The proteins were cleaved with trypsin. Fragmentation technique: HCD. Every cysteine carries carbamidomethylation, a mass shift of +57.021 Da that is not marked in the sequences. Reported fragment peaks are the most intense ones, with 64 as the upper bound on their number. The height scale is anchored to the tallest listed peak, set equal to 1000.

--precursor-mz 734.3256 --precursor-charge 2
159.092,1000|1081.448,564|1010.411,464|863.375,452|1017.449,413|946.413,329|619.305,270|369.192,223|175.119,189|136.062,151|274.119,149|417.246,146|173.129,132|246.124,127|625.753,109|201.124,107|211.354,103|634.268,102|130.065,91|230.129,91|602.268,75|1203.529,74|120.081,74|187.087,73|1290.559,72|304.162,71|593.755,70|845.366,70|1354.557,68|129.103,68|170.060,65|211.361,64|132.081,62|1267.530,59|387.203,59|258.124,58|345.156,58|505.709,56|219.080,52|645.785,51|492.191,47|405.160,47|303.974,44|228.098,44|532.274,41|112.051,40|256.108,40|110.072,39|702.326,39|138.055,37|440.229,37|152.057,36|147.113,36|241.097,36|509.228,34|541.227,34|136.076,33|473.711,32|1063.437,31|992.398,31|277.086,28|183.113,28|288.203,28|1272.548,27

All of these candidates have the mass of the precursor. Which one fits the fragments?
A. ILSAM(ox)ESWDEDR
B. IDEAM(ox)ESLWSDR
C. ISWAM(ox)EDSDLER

ISWAM(ox)EDSDLER, labeled C.

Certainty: 99%
Peak labels:
159.092	Imm-W
173.129	a2
175.119	y1
183.113	b2-H2O
201.124	b2
219.080	int(AM(ox))
230.129	int(WA-CO)
246.124	int(SW-CO)
256.108	int(SW-H2O)
258.124	int(WA)
274.119	int(SW)
277.086	int(M(ox)E)
304.162	y2
345.156	int(SWA)
369.192	b3-H2O
387.203	b3
405.160	int(WAM(ox))
417.246	y3
440.229	b4-H2O
473.711	y8-CH4SO 2+
492.191	int(SWAM(ox))
505.709	y8 2+
509.228	y9-CH4SO 2+
532.274	y4
541.227	y9 2+
602.268	y10-CH4SO 2+
619.305	y5
625.753	y10-NH3 2+
634.268	y10 2+
702.326	p-CH4SO 2+
845.366	y7-H2O
863.375	y7
946.413	y8-CH4SO
992.398	y8-H2O
1010.411	y8
1017.449	y9-CH4SO
1063.437	y9-H2O
1081.448	y9
1203.529	y10-CH4SO
1267.530	y10
1290.559	y11-CH4SO
1354.557	y11